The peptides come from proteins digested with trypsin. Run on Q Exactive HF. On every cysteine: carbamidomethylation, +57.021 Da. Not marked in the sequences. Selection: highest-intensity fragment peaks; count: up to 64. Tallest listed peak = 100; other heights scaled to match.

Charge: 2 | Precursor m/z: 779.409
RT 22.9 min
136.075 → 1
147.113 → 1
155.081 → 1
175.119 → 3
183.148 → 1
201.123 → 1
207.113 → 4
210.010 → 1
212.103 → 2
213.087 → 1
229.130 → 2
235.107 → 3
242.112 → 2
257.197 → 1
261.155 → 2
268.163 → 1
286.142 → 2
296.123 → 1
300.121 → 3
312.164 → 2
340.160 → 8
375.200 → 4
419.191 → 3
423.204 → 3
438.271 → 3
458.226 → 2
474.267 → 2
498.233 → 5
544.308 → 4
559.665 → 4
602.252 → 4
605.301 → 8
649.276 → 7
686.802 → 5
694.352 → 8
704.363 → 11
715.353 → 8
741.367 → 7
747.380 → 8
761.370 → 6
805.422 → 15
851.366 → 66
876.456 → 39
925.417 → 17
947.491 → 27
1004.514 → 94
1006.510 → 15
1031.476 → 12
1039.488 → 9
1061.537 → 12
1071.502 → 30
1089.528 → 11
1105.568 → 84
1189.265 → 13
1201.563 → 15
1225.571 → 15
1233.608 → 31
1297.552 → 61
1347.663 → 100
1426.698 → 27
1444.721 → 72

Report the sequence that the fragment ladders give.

Converting the precursor at m/z 779.409 (2+) to neutral mass gives 1556.803 Da.

y series, C-terminal end first, starting from the mass of water plus a proton (19.018):
y1 175.119: +156.101 = R
y3 375.200: +200.081 = possibly A + E
y4 474.267: +99.067 = V
y5 605.301: +131.034 = M
y6 704.363: +99.062 = V
y7 805.422: +101.059 = T
y8 876.456: +71.034 = A
y9 947.491: +71.035 = A
y10 1004.514: +57.023 = G
y11 1105.568: +101.054 = T
y12 1233.608: +128.040 = Q
y? 1347.663: +114.055 = tentatively N, or G + G
y? 1444.721: +97.058 = P
From the final y ion to the whole peptide (MH+): 113.09 = L/I

From these steps alone: LP[114.055]QTGAATVMV[200.081]R. Leu and Ile weigh the same, so both are written L.

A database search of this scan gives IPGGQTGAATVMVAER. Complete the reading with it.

The gap of 114.055 is GG, calculated 114.043.
The gap of 200.081 is AE, calculated 200.080.
Calculated mass 1556.798 Da; observed 1556.803 Da.

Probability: 99%
Annotation: 155.081 = internal PG | 175.119 = y1 | 183.148 = a2 | 201.123 = internal TV | 212.103 = internal PGG | 268.163 = b3 | 340.160 = internal PGGQ | 375.200 = y3 | 474.267 = y4 | 605.301 = y5 | 704.363 = y6 | 805.422 = y7 | 876.456 = y8 | 947.491 = y9 | 1004.514 = y10 | 1105.568 = y11 | 1233.608 = y12 | 1347.663 = y14 | 1426.698 = y15-H2O | 1444.721 = y15